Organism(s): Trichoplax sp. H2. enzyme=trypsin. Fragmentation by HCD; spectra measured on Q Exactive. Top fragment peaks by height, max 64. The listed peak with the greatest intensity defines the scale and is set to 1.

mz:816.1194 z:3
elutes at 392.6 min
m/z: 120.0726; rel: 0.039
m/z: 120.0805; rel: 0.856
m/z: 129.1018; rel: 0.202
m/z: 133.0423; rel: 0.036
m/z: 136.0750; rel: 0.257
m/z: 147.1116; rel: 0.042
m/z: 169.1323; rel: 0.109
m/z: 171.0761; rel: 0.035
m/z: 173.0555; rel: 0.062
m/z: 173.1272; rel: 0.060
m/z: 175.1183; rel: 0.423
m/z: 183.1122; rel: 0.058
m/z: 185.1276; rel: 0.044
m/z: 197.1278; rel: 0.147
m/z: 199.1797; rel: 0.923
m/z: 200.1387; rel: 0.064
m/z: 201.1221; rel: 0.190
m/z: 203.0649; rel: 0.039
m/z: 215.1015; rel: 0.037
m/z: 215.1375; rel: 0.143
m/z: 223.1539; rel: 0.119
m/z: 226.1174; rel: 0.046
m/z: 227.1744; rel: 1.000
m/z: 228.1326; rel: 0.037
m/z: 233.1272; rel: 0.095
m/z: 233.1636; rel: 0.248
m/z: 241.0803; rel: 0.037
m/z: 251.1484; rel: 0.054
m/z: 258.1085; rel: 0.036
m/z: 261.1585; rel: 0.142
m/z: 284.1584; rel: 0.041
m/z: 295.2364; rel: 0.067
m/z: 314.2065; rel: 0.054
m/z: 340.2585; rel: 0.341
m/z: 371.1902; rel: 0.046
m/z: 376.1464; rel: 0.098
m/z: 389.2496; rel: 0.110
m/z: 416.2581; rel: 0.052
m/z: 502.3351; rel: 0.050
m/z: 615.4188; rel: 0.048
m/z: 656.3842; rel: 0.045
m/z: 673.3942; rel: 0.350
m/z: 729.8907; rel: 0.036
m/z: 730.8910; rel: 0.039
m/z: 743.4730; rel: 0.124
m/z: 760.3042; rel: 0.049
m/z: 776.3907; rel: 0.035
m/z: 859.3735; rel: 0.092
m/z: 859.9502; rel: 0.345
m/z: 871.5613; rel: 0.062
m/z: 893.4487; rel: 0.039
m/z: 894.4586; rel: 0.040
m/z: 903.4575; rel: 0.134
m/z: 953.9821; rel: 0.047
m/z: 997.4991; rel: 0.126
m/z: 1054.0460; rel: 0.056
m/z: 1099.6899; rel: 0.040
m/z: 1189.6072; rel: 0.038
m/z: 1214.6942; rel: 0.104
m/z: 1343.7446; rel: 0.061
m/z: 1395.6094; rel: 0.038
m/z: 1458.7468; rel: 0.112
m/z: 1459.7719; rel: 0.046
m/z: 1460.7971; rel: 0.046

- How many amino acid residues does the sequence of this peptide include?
  21 amino acid residues.

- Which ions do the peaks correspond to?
  227.1744 b2, 199.1797 a2, 175.1183 y1, 859.9502 y14++, 340.2585 b3, 136.0750 Y immonium, 201.1221 int. IS, 197.1278 int. LT-H2O, 215.1375 int. LT, 903.4575 y15++, 997.4991 y17++, 743.4730 y6, 389.2496 y3, 1214.6942 y10, 376.1464 int. PYD, 871.5613 y7, 1343.7446 y11, 173.1272 int. IS-CO, 183.1122 int. IS-H2O, 1054.0460 y18++, 314.2065 int. IIS, 502.3351 y4, 615.4188 y5, 953.9821 y16++, 1099.6899 y9, 894.4586 y15-H2O++, 729.8907 y12++

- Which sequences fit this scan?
  LLIISTSPYDEDEVKQILTIR - 0.99